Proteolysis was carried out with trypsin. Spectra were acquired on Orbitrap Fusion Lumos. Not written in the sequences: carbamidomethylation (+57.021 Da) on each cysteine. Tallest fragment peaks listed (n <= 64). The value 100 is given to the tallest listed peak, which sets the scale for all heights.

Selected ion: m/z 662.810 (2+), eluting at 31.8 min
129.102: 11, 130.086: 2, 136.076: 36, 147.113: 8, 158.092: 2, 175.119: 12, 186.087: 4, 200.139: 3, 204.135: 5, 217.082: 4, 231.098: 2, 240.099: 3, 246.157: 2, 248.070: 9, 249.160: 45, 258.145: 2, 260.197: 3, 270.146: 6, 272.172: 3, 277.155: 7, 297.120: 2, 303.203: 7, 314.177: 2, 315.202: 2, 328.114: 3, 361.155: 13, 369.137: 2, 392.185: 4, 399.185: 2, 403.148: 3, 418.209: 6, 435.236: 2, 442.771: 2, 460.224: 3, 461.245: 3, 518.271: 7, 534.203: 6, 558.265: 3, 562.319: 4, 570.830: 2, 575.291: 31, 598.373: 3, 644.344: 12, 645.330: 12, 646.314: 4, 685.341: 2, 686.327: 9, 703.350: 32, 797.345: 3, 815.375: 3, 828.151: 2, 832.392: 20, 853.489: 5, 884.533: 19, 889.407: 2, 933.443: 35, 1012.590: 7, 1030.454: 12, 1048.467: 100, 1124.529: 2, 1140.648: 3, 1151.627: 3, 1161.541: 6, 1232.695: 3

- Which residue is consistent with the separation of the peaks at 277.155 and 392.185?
  Peak-to-peak difference 115.030; matches aspartate (D), residue mass 115.027.

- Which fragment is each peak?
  [(175.12, "y1"), (246.16, "y2"), (461.25, "y4"), (518.27, "y5"), (575.29, "y6"), (703.35, "y7"), (832.39, "y8"), (933.44, "y9"), (1048.47, "y10"), (277.16, "b2"), (392.19, "b3"), (158.09, "y1-17"), (558.27, "y6-17"), (685.34, "y7-18"), (686.33, "y7-17"), (1030.45, "y10-18"), (249.16, "a2"), (186.09, "int(QG)"), (217.08, "int(DT)"), (231.10, "int(TE)"), (136.08, "Y immonium")]

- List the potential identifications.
  YIDTEQGGSQAR - secure

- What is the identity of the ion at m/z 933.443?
  Ion: y9. m/z: 933.443. Corresponds to the last 9 residues (TEQGGSQAR), charge 1+.